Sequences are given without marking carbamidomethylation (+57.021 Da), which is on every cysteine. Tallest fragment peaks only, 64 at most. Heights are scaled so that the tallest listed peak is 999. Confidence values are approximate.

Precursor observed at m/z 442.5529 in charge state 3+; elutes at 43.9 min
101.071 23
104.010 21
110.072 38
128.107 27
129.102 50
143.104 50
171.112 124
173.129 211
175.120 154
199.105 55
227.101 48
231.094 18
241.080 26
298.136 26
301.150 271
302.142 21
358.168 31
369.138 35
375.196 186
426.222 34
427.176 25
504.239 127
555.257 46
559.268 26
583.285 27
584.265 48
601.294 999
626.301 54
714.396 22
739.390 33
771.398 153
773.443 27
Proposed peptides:
1) SIEEQLAENHR, 99%
Precursor error: -0.2 ppm; Backbone bonds with an ion: 5 of 10; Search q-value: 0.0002; Stretches of unproven order: S1-Q5, N9-H10
Peak identities: 101.07 [imm Q], 110.07 [imm H], 173.13 [a2], 175.12 [y1], 426.22 [y3], 555.26 [y4], 626.30 [y5], 739.39 [y6], 771.40 [b7]

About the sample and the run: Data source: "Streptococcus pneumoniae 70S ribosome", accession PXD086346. The sample was taken from Streptococcus pneumoniae TIGR4. Experimental condition: strain: TIGR4; material: purified 70S ribosome; extract: in-gel trypsin digest, three gel slices. Protein digestion was performed with trypsin. The experiment used Q Exactive HF as its mass spectrometer.